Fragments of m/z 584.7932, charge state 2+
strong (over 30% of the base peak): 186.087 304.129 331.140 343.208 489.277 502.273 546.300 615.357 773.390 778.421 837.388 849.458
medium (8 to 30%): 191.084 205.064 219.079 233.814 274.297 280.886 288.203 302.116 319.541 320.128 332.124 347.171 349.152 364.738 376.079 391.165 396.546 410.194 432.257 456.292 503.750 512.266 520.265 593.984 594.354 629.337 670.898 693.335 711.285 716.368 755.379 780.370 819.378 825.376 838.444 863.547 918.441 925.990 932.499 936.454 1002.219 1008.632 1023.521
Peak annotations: {"y_5": 502.273, "y_6": 615.357, "y_7": 778.421, "y_8": 849.458, "b_3": 320.128, "b_4": 391.165, "y_9-CH4SO": 932.499, "b_3-H2O": 302.116}
Ranking:
1) ATM[Oxidation]AYLGQAAR | fairly confident, 85%
Molecular formula: C49H81N15O16S
Theoretical neutral mass: 1167.5706 Da
Error: +1.0 ppm
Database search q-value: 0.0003
Protein match: Chaperonin GroEL (groEL, Q8KF02)
Location: 312-322
Species: Chlorobaculum tepidum
Neutral mass: 1167.572 Da
Stretches of unproven order: A1-M3, G7-R11

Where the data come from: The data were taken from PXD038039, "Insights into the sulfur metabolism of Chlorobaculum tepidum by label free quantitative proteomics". The sample originates from Chlorobaculum tepidum TLS. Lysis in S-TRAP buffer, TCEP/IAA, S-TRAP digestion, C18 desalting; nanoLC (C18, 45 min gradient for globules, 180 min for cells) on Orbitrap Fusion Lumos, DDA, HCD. Enzyme used for proteolysis: trypsin. Ion dissociation was performed by HCD.